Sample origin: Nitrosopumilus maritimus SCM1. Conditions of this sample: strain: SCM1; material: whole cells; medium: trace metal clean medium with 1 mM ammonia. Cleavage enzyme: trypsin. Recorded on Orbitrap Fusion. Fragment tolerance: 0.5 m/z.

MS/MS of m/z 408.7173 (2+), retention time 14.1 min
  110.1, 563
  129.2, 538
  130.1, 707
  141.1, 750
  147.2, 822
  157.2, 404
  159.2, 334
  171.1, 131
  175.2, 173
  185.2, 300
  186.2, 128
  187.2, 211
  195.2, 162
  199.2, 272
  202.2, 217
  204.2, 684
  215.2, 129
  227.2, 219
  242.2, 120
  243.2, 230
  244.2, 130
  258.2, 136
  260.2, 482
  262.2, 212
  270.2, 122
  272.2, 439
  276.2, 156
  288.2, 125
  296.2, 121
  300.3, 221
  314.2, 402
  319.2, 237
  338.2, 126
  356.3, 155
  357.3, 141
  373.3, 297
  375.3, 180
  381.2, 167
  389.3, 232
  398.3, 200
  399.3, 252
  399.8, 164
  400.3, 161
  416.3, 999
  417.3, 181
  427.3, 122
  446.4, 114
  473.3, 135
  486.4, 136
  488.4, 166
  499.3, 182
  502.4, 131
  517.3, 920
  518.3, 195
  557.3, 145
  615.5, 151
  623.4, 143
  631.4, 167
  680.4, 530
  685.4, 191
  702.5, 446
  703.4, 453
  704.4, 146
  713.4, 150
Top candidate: IWTPDGK
Match confidence: 99%
Modifications: none | Calculated monoisotopic mass: 815.4178 Da | Share of listed intensity explained: 43% | Bonds covered: 6 of 6 | Precursor neutral mass: 815.420 Da | Stretches of unproven order: none
Ion assignments: [(147.2, "y1"), (204.2, "y2"), (319.2, "y3"), (416.3, "y4"), (517.3, "y5"), (703.4, "y6"), (300.3, "b2"), (129.2, "y1-H2O"), (187.2, "y2-NH3"), (398.3, "y4-H2O"), (399.3, "y4-NH3"), (499.3, "y5-H2O"), (685.4, "y6-H2O"), (272.2, "a2"), (373.3, "a3"), (399.8, "parent-H2O++"), (159.2, "imm. W"), (417.3, "y4 isotope"), (518.3, "y5 isotope"), (704.4, "y6 isotope")]